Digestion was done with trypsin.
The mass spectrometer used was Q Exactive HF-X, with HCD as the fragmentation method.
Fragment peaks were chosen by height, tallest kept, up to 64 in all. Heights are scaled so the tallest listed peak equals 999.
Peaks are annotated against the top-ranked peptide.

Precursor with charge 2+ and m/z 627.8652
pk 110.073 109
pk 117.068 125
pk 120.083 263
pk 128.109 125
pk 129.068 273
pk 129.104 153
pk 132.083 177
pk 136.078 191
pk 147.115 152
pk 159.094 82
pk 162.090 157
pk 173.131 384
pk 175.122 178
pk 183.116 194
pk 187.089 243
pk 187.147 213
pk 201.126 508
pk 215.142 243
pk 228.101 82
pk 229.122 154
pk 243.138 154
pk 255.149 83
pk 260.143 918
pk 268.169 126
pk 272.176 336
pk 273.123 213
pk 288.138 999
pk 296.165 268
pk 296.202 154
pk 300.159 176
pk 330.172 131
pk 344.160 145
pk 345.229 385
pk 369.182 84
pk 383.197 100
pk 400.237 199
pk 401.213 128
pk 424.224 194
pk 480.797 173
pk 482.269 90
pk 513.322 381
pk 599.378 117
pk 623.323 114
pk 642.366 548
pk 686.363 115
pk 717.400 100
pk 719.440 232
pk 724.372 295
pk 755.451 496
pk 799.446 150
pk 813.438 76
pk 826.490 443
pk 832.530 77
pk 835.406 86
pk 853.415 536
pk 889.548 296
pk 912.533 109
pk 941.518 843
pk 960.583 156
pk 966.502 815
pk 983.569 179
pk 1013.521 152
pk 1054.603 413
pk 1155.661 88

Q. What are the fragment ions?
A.
175.122  y1 +R
272.176  y2 +P
400.237  y3 +Q
513.322  y4 +I
642.366  y5 +E
755.451  y6 +L
826.490  y7 +A
941.518  y8 +D
1054.603  y9 +I
1155.661  y10 +T
201.126  b2 +VT
255.149  y2-NH3
183.116  b2-H2O
296.202  b3-H2O
482.269  b5-H2O
173.131  a2
300.159  internal IDA
330.172  internal TID

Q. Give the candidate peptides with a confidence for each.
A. VTIDALEIQPR
Confidence: 0.99
Other candidates: none in contention
Likely also present: TWIETYDGLR [z=2] - b2 288.138, y3 345.229, y5 623.323, y6 724.372, y7 853.415, y8 966.502